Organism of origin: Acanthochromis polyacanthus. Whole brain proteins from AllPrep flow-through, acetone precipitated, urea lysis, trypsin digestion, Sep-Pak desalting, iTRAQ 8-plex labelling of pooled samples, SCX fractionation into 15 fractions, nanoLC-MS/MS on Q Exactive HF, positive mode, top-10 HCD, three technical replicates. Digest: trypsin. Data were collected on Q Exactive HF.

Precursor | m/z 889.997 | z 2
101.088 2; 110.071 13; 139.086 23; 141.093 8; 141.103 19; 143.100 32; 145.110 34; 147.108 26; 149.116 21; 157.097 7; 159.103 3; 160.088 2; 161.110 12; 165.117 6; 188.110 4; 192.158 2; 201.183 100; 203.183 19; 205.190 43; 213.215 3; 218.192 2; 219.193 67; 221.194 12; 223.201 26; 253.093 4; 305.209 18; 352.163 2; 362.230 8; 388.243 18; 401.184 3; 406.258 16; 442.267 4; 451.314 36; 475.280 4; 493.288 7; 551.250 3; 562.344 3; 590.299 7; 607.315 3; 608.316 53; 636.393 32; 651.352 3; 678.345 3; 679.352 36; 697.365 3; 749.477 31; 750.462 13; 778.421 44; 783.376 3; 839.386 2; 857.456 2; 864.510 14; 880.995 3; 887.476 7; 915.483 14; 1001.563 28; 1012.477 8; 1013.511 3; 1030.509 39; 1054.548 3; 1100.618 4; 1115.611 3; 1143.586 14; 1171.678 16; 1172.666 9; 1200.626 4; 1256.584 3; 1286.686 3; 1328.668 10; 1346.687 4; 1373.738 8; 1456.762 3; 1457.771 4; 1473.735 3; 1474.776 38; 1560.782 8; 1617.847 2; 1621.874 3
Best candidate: [iTRAQ8plex]-TSDAVHDIGQK[iTRAQ8plex] - very high, 99%
PTMs: an iTRAQ 8-plex tag on the N-terminus and an iTRAQ 8-plex tag on K11
Theoretical neutral mass: 1777.9784 Da
Bond coverage: 10 of 10
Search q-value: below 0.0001
Source protein: Apolipoprotein A-I-1-like (A0A3Q1F658)
Position in protein: 144-154
Organism: Acanthochromis polyacanthus
Precursor neutral mass: 1777.979 Da
Order taken from the database: none
Fragment ions: 451.314 is y(1) +K[iTRAQ8plex], 636.393 is y(3) +GQ, 749.477 is y(4) +I, 864.510 is y(5) +D, 1001.563 is y(6) +H, 1100.618 is y(7) +V, 1171.678 is y(8) +A, 1286.686 is y(9) +D, 1373.738 is y(10) +S, 406.258 is b(1) +[iTRAQ8plex]-T, 493.288 is b(2) +S, 608.316 is b(3) +D, 679.352 is b(4) +A, 778.421 is b(5) +V, 915.483 is b(6) +H, 1030.509 is b(7) +D, 1143.586 is b(8) +I, 1200.626 is b(9) +G, 1328.668 is b(10) +Q, 562.344 is y(2)-NH3, 475.280 is b(2)-H2O, 590.299 is b(3)-H2O, 880.995 is precursor-H2O++, 110.071 is imm H, 305.209 is tag ion